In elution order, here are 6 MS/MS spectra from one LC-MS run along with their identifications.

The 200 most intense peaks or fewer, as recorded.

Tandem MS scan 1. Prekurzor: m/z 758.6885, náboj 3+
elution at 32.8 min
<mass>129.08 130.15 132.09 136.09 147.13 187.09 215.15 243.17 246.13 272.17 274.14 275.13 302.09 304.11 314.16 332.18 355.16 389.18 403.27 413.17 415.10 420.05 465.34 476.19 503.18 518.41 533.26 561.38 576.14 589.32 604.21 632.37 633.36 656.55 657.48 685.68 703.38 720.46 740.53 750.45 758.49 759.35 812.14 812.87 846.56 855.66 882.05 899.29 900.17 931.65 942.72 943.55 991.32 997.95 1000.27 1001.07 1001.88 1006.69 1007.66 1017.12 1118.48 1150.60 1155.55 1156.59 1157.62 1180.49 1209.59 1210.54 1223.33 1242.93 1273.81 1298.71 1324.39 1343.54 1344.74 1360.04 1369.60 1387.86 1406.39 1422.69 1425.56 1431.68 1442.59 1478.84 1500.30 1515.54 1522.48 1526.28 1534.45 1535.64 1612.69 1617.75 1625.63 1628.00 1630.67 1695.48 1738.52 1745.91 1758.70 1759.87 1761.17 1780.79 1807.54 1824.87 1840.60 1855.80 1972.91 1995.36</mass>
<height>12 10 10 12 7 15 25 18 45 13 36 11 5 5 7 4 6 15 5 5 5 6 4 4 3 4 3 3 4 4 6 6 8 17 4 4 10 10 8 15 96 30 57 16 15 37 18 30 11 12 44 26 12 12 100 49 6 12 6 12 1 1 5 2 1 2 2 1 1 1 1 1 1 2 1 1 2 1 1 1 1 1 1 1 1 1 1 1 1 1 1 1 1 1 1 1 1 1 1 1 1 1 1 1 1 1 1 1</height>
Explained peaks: y1 +K 147.13; y3 +EL 389.18; y4 +E 518.41; y6 +TM 750.45; y8 +KQ 1006.69; y17++ 1000.27; b4 403.27; b7 +TVH 740.53; b8 +D 855.66; y1-H2O 129.08; y2-NH3 243.17; y5-NH3 632.37; b10-H2O++ 533.26; a5 476.19; y8 isotope 1007.66
Peptide: NCGQTVHDEVANKQTMEELK, 90%
Source protein: Hepatocyte growth factor-regulated tyrosine kinase substrate (HGS, O14964) | Residues: 74-93

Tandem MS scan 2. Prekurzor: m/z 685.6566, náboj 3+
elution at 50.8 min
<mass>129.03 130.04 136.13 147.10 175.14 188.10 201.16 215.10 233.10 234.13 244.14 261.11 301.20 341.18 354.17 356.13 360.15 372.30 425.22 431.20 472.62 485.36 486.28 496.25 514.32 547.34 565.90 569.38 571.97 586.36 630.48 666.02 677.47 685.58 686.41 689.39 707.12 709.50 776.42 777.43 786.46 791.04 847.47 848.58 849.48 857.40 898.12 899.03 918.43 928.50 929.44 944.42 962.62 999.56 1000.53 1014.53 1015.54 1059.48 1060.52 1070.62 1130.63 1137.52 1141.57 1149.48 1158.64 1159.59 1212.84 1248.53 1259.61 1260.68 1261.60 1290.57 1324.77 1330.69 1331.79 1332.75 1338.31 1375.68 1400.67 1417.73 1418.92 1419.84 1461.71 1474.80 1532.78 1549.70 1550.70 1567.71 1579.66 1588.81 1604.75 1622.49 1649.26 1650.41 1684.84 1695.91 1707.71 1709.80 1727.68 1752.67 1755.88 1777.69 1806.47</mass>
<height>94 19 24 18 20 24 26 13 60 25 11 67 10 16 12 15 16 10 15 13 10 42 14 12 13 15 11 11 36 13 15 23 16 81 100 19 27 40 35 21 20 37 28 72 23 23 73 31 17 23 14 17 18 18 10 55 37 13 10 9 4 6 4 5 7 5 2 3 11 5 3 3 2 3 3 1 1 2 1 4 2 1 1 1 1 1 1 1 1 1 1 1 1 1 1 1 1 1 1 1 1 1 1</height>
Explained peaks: y1 +K 147.10; y5 547.34; y8 +QRL 944.42; y9 +D 1059.48; y9+++ 354.17; y10 +V 1158.64; y11 +T 1259.61; y11++ 630.48; y12 +A 1330.69; y12++ 666.02; y13 +S 1417.73; y13++ 709.50; y14++ +Y 791.04; y15++ +D 848.58; y16++ +V 898.12; y17++ +E 962.62; b2 +ME 261.11; b3 +V 360.15; y1-H2O 129.03; y2-NH3 201.16; y10-NH3 1141.57; b12-H2O++ 689.39; a2 233.10; immonium Y 136.13; y9 isotope 1060.52; y10 isotope 1159.59; y11 isotope 1260.68; y12 isotope 1331.79; y13 isotope 1418.92
Peptide: MEVDYSATVDQRLPECAK, 90%
Source protein: 26S proteasome non-ATPase regulatory subunit 12 (PSMD12, O00232) | Residues: 16-33

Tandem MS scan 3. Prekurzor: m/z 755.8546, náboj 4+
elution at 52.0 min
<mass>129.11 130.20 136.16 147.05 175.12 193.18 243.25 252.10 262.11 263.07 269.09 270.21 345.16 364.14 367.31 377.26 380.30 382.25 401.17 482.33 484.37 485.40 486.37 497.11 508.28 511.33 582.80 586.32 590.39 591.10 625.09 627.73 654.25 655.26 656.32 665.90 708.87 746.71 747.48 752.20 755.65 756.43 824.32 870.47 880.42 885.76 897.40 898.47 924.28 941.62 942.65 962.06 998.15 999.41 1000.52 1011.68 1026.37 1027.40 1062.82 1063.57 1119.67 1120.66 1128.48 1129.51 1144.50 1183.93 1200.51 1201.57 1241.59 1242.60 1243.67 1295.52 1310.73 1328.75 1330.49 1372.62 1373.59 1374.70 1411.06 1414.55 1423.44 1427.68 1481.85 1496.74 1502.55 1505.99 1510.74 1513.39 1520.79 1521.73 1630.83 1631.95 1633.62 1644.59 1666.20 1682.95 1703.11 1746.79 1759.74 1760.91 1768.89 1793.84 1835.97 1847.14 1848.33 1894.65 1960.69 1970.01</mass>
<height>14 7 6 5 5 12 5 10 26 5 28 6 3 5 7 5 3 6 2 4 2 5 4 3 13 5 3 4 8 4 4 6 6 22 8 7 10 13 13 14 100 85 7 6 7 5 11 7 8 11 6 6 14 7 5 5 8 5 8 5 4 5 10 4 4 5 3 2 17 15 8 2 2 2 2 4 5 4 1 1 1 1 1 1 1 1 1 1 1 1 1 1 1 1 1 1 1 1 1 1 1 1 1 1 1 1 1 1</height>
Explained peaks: y1 +R 175.12; y2 +S 262.11; y3 +D 377.26; y4 +M 508.28; y5 +F 655.26; y7 +NQ 897.40; y8 +E 1026.37; y12 1496.74; y22++ 1328.75; y24+++ +NL 962.06; b2 +HN 252.10; b6 654.25; b15+++ 590.39; b16++ +I 941.62; b17++ +L 998.15; b17+++ 665.90; b18++ +E 1062.82; b18+++ 708.87; b19++ +N 1119.67; b19+++ 746.71; y5 isotope 656.32; y7 isotope 898.47; y8 isotope 1027.40
Peptide: HNLCGESEKEQIREDILENQFMDSR, 90%
Source protein: Glutathione S-transferase Mu 2 (GSTM2, P28161) | Residues: 84-108

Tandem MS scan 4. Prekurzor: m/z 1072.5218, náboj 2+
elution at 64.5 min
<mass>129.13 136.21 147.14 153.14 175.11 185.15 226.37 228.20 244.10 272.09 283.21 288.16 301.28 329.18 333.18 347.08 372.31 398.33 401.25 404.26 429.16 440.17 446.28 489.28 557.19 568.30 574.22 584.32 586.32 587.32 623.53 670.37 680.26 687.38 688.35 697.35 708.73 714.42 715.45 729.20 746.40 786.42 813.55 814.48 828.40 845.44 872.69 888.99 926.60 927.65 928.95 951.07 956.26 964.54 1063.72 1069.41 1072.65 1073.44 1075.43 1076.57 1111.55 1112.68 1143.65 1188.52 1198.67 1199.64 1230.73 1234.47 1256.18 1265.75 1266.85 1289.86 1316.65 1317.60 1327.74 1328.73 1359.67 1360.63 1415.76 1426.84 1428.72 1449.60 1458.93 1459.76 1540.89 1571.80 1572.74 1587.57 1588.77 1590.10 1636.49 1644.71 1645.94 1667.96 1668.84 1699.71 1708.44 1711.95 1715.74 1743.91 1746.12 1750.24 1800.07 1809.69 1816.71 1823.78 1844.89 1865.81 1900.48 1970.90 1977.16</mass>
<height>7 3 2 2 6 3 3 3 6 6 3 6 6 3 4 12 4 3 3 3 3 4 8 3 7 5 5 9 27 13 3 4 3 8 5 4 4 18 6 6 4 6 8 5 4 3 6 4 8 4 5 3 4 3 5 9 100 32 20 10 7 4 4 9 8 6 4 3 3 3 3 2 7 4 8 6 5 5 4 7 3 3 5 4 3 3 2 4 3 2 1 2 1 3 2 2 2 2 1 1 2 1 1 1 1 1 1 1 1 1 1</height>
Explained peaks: y1 +K 147.14; y2 +P 244.10; y3 +G 301.28; y4 +Q 429.16; y7 +MDA 746.40; y10 +PCE 1075.43; y11 +L 1188.52; y12 +K 1316.65; y13 +V 1415.76; y15 +GD 1587.57; y17 +GV 1743.91; y17++ 872.69; y18++ +L 928.95; y19++ +A 964.54; b3 +SEA 288.16; b4 +L 401.25; b6 +GV 557.19; b8 +GD 729.20; b9 +V 828.40; b11 +KL 1069.41; b12++ +P 584.32; b16 1644.71; b17 +A 1715.74; b19++ +QG 951.07; y1-H2O 129.13; y3-H2O 283.21; b5-H2O 440.17; a7 586.32; p-H2O++ 1063.72; y10 isotope 1076.57; y12 isotope 1317.60
Peptide: SEALGVGDVKLPCEMDAQGPK, 90%
Source protein: Testin (TES, Q9UGI8) | Residues: 184-204

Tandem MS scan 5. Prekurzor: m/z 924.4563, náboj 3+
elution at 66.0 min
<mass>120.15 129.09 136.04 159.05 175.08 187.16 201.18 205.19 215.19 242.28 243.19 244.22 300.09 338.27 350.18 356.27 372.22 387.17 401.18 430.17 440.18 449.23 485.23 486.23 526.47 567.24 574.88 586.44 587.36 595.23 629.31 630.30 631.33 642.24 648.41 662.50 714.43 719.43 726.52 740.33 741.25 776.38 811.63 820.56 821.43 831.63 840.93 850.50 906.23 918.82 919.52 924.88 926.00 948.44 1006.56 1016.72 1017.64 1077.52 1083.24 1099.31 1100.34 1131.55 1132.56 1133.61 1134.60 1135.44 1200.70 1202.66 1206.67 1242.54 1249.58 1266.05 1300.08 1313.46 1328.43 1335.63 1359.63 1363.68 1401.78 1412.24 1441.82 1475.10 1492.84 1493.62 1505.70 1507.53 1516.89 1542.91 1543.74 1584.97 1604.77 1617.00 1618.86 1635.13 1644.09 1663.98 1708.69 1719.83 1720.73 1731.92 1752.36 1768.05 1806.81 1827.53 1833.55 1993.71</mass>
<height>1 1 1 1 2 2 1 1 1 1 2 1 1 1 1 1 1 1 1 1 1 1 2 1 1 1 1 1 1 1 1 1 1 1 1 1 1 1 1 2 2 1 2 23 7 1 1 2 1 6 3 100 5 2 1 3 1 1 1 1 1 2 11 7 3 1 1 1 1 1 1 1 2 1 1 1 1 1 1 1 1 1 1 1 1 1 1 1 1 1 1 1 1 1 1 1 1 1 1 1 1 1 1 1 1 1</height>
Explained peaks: y1 +R 175.08; y3++ +LI 201.18; y10 1132.56; y16 1719.83; y18++ +RR 1016.72; b6 740.33; b14++ 820.56; b22++ 1242.54; b9-H2O 1131.55; p-H2O+++ 918.82; immonium F 120.15; immonium Y 136.04; y10 isotope 1133.61; y16 isotope 1720.73
Peptide: KGYFEDRRPSANCDPFSVTEALIR, 90%
Source protein: Glutamine synthetase (GLUL, P15104) | Residues: 334-357

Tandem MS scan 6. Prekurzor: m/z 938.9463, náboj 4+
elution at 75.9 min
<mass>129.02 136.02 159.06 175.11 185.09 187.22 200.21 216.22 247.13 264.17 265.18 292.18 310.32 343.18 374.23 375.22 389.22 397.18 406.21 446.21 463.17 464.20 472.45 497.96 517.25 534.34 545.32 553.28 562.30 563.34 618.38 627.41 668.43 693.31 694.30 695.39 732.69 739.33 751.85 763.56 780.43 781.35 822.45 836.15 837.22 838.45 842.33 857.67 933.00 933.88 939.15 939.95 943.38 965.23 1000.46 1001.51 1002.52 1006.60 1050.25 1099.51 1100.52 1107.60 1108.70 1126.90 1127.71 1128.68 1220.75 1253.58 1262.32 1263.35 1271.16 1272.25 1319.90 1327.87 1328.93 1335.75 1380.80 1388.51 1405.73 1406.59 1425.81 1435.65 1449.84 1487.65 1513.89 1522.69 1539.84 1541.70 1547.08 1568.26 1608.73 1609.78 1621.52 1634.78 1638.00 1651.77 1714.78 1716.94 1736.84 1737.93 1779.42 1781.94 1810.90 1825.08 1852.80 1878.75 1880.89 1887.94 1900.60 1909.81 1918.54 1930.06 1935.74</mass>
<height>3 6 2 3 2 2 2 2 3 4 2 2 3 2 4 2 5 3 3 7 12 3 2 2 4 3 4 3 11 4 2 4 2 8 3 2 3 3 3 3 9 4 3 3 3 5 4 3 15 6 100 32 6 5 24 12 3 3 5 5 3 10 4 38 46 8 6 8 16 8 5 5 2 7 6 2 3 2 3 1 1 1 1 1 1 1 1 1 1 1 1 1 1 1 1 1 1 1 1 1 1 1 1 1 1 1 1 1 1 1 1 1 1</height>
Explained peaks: y1 +R 175.11; y3 +CQ 406.21; y4 +G 463.17; y5 +V 562.30; y6 +M 693.31; y7 +S 780.43; y8 +Y 943.38; y8++ 472.45; y9 +G 1000.46; y10 +V 1099.51; y16 1810.90; b4 397.18; b6 +GV 553.28; b7 +W 739.33; b8 +V 838.45; b10++ +GV 497.96; b21++ 1050.25; b22++ +D 1107.60; b24++ +PE 1220.75; b25++ +T 1271.16; b28++ +LVG 1405.73; y3-NH3 389.22; y4-NH3 446.21; y5-NH3 545.32; b25-H2O++ 1262.32; immonium Y 136.02; y4 isotope 464.20; y5 isotope 563.34; y6 isotope 694.30; y7 isotope 781.35; y9 isotope 1001.51; y10 isotope 1100.52
Peptide: GTHTGVWVGVSGSETSEALSRDPETLVGYSMVGCQR, 90%
Source protein: Fatty acid synthase (FASN, P49327) | Residues: 102-137

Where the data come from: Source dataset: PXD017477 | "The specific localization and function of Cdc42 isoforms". The material is from Homo sapiens. GFP-Trap pull-down from transfected HEK cell lysates, on-bead trypsin/LysC digestion, C18 StageTip desalting; nanoLC C18 50 cm, 100 min gradient, Orbitrap Fusion with HCD and ion-trap MS/MS; Sequest HT/Proteome Discoverer search results (.msf). Digested with trypsin. Acquired on Orbitrap Fusion with HCD. Expect fragment mass errors of up to 0.5 m/z.